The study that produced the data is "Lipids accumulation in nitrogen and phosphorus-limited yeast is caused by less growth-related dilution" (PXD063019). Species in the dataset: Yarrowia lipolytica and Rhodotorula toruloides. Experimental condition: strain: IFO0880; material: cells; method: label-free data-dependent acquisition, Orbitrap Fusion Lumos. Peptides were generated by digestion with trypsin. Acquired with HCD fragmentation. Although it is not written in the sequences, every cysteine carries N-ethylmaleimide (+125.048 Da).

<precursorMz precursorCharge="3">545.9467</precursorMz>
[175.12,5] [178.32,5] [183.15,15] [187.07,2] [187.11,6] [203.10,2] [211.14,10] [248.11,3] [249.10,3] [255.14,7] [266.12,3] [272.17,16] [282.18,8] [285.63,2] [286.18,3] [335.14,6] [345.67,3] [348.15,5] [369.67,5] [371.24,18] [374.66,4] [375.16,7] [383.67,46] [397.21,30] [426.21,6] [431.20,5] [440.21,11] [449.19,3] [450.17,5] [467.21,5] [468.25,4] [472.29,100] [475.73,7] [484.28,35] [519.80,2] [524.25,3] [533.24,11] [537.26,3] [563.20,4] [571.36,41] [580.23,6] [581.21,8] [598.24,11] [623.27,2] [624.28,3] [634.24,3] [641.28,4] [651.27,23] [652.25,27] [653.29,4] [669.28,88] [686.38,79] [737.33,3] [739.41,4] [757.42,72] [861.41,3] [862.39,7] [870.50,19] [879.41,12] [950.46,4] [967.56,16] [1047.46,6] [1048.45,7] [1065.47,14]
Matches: {"QHNSMAPLADVTVPR": "99%"}
Elemental formula: C69H114N22O22S | Calculated mass: 1634.8199 Da | Matched intensity: 92% | Bonds covered: 11 of 14 | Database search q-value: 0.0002 | Residues whose order the peaks leave open: Q1-H2, N3-M5
Fragment annotation:
[175.12,5] [y1] [178.32,5] [unknown] [183.15,15] [internal PL-CO] [187.07,2] [internal AD] [187.11,6] [unknown] [203.10,2] [unknown] [211.14,10] [internal PL] [248.11,3] [b2-H2O] [249.10,3] [b2-NH3] [255.14,7] [y2-NH3] [266.12,3] [b2] [272.17,16] [y2] [282.18,8] [internal APL] [285.63,2] [unknown] [286.18,3] [y5^2] [335.14,6] [b6^2] [345.67,3] [unknown] [348.15,5] [unknown] [369.67,5] [unknown] [371.24,18] [y3] [374.66,4] [b7-H2O^2] [375.16,7] [b7-NH3^2] [383.67,46] [b7^2] [397.21,30] [internal PLAD] [426.21,6] [unknown] [431.20,5] [b8-H2O^2] [440.21,11] [b8^2] [449.19,3] [b4-H2O] [450.17,5] [b4-NH3] [467.21,5] [unknown] [468.25,4] [unknown] [472.29,100] [y4] [475.73,7] [b9^2] [484.28,35] [y9^2] [519.80,2] [y10^2] [524.25,3] [unknown] [533.24,11] [b10^2] [537.26,3] [unknown] [563.20,4] [unknown] [571.36,41] [y5] [580.23,6] [b5-H2O] [581.21,8] [b5-NH3] [598.24,11] [b5] [623.27,2] [unknown] [624.28,3] [unknown] [634.24,3] [unknown] [641.28,4] [a6] [651.27,23] [b6-H2O] [652.25,27] [b6-NH3] [653.29,4] [unknown] [669.28,88] [b6] [686.38,79] [y6] [737.33,3] [unknown] [739.41,4] [y7-H2O] [757.42,72] [y7] [861.41,3] [b8-H2O] [862.39,7] [b8-NH3] [870.50,19] [y8] [879.41,12] [b8] [950.46,4] [b9] [967.56,16] [y9] [1047.46,6] [b10-H2O] [1048.45,7] [b10-NH3] [1065.47,14] [b10]